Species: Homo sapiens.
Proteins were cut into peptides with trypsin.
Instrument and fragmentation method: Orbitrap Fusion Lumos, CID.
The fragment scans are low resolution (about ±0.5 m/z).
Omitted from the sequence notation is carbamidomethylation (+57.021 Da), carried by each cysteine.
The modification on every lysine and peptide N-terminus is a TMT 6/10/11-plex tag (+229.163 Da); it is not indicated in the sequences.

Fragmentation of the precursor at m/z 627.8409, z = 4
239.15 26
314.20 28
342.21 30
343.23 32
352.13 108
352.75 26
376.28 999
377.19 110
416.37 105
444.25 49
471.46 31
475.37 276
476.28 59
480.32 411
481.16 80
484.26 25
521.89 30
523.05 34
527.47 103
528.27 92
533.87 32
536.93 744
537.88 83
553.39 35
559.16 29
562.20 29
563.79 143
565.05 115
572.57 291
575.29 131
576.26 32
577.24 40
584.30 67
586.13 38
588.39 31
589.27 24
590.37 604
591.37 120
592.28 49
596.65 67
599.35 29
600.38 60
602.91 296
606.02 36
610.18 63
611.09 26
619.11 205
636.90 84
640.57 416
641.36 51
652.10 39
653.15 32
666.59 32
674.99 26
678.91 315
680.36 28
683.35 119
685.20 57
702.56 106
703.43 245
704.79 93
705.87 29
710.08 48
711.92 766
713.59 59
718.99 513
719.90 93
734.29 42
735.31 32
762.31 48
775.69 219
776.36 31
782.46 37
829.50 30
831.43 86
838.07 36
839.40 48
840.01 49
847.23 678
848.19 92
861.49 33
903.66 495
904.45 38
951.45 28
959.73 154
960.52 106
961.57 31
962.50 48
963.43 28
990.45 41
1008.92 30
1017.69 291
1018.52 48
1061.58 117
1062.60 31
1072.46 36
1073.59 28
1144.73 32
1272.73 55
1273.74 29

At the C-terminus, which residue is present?
Lysine, i.e. K.

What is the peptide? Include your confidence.
DVMQQQLAEYQELLDVK
Conf.: very high

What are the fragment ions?
376.28 (y1), 475.37 (y2), 590.37 (y3), 703.43 (y4), 619.11 (y8^2), 683.35 (y9^2), 718.99 (y10^2), 775.69 (y11^2), 444.25 (b2), 575.29 (b3), 831.43 (b5), 480.32 (b6^2), 536.93 (b7^2), 572.57 (b8^2), 1272.73 (b9), 636.90 (b9^2), 847.23 (b12^2), 1017.69 (b15^2), 416.37 (a2 or b5^2), 563.79 (b8-18^2 or b8-17^2), 903.66 (y13^2 or b13^2), 377.19 (y1 13C), 476.28 (y2 13C), 576.26 (b3 13C), 591.37 (y3 13C), 1273.74 (b9 13C)

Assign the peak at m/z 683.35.
The peak at m/z 683.35 is assigned to y9^2, which represents the last 9 residues (EYQELLDVK), charge 2+.

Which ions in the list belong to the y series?
y1, y2, y3, y4, y8, y9, y10 and y11.

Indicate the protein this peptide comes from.
Lamin-B2 (LMNB2, Q03252), residues 365 to 381.

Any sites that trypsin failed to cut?
It has none.